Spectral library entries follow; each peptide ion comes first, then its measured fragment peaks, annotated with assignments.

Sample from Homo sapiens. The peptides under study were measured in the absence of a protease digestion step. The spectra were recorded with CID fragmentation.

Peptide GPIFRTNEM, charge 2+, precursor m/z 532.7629
151.133[39]
178.246[38]
221.084[13]
225.042[6]
239.094[13]
240.170[9] [a3]
261.090[14] [y2-H2O]
268.165[11] [b3]
345.140[6] [internal TNE]
362.203[19]
369.122[28]
376.198[6]
384.177[6]
387.240[7]
394.209[9]
401.695[9]
433.239[10]
435.727[24]
440.225[6]
440.720[8]
443.139[9]
444.241[6]
444.743[6]
449.234[9] [b8-H2O++]
449.725[44] [b8-NH3++]
455.729[13] [y7++]
458.237[38] [b8++]
467.230[6]
485.760[11]
486.293[10]
494.192[9] [y4]
504.254[6] [y8++]
510.254[7]
510.755[13]
515.247[13]
550.742[11]
551.273[6]
568.669[8]
571.335[22] [b5]
619.721[6]
628.373[7]
628.708[8]
632.381[14]
648.135[6]
650.291[31] [y5]
664.710[6]
672.382[14] [b6]
679.377[15]
702.419[12]
768.405[6]
769.402[14] [b7-NH3]
769.706[6]
780.346[6]
786.425[26] [b7]
792.459[9]
797.361[100] [y6]
835.480[8]
851.475[12]
876.432[6]
898.442[25] [b8-NH3]
910.445[20] [y7]
915.470[44] [b8]
1003.960[6]
1064.530[6]
Certainty: 0.99